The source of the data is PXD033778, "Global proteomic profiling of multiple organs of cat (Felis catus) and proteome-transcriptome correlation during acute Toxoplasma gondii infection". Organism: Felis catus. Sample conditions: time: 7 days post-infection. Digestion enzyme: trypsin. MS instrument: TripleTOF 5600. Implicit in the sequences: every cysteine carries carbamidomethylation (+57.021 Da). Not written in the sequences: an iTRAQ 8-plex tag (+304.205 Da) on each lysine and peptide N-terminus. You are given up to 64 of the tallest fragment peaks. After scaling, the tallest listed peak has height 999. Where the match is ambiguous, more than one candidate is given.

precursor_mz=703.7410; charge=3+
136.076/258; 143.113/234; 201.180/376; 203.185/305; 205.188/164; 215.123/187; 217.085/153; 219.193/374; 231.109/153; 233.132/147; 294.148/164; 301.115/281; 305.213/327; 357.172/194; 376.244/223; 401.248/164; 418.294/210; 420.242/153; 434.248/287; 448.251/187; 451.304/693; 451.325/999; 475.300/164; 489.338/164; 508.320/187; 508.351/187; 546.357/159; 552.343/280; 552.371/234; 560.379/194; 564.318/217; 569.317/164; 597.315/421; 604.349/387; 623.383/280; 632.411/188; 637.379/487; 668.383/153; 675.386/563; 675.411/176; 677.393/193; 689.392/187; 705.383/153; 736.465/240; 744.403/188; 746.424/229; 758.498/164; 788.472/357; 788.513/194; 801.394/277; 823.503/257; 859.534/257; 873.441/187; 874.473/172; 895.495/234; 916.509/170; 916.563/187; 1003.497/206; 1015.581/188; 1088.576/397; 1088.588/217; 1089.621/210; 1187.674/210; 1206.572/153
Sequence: GLEAIANDVVSLATK [0.95]
Formula: C79[13C]14H161N23[15N]2O29
Calculated mass: 2108.2302 Da
Precursor error: -13.8 ppm
Intensity explained: 21%
Cleavages seen: 8 of 14
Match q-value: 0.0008
Source protein: Acetyltransferase component of pyruvate dehydrogenase complex (DLAT, A0ABI7ZC99)
Protein positions: 533-547
Neutral mass: 2108.201 Da
Residues whose order the peaks leave open: G1-A4, N7-D8, S11-A13
Interpreted peaks: 451.325: y1, 552.371: y2, 823.503: y5, 675.386: b4, 788.472: b5, 859.534: b6, 1088.588: b8, 1187.674: b9, 305.213: cleaved tag